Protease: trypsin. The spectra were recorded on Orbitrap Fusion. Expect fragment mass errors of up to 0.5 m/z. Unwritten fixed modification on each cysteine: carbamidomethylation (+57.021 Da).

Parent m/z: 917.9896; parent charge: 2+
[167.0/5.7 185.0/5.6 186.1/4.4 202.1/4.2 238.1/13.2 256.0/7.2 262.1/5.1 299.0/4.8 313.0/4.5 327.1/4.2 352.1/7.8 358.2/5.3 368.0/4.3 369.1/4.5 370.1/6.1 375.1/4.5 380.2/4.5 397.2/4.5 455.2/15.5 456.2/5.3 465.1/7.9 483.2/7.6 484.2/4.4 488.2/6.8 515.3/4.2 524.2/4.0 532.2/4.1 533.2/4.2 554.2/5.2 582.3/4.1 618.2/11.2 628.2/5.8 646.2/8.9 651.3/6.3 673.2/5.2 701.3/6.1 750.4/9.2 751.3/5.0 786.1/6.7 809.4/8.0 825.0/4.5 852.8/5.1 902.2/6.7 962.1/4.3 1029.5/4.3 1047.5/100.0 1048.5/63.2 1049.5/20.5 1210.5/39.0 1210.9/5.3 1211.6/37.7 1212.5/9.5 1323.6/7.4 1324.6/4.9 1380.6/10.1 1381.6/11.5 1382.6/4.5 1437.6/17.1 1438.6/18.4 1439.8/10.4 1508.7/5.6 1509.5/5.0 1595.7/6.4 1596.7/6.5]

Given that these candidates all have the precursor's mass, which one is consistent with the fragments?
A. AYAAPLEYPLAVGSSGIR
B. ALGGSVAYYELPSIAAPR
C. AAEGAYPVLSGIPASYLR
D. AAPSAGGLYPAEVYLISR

Chosen: D (AAPSAGGLYPAEVYLISR).

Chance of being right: 0.99
Fragment annotation: 262.1 is y2, 299.0 is a4, 327.1 is b4, 358.2 is y3-NH3, 370.1 is a5, 375.1 is y3, 380.2 is b5-H2O, 455.2 is b6, 456.2 is b6 iso1, 488.2 is y4, 524.2 is y9++, 651.3 is y5, 750.4 is y6, 751.3 is y6 iso1, 1029.5 is y9-H2O, 1047.5 is y9, 1048.5 is y9 iso1, 1210.5 is y10, 1323.6 is y11, 1324.6 is y11 iso1, 1380.6 is y12, 1437.6 is y13, 1438.6 is y13 iso1, 1508.7 is y14, 1509.5 is y14 iso1, 1595.7 is y15, 1596.7 is y15 iso1